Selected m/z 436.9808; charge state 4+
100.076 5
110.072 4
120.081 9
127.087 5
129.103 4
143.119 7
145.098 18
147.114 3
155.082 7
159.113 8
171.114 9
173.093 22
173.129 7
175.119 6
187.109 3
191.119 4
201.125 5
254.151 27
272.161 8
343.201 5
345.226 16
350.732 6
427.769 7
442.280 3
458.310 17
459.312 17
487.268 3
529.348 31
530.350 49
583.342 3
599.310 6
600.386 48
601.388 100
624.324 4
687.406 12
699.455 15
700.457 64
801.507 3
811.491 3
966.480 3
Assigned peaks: y1 147.114 | y4 487.268 | y5 624.324 | y8 966.480 | y1-H2O 129.103 | a2 191.119 | immonium H 110.072 | immonium F 120.081
First choice: AFAHGPVVNVEHGPWK - 0.90
Mods: none
Calculated monoisotopic mass: 1743.8845 Da
Precursor mass error: +5.5 ppm
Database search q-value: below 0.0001
Observed mass: 1743.894 Da
Residues the ladder does not order: A1-V8, N9-E11, G13-W15
Looks chimeric with: ATVAALGLR/2 at m/z 436.27, with b2 173.093 | y1 175.119 | b3 272.161 | y3 345.226 | y4 458.310 | y5 529.348 | y6 600.386 | y7 699.455

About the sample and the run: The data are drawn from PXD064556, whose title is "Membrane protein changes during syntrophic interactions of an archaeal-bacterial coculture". Organisms in this study: Nitratidesulfovibrio vulgaris str. Hildenborough and Methanococcus maripaludis S2. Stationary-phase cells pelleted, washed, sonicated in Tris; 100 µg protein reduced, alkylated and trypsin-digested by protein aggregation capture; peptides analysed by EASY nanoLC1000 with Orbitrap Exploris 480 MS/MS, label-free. Experimental condition: material: whole cells; medium: CCMA medium, anaerobic, 37 °C; time: stationary phase. Protease: trypsin. Mass spectrometer: Orbitrap Exploris 480. Fragmentation method: HCD.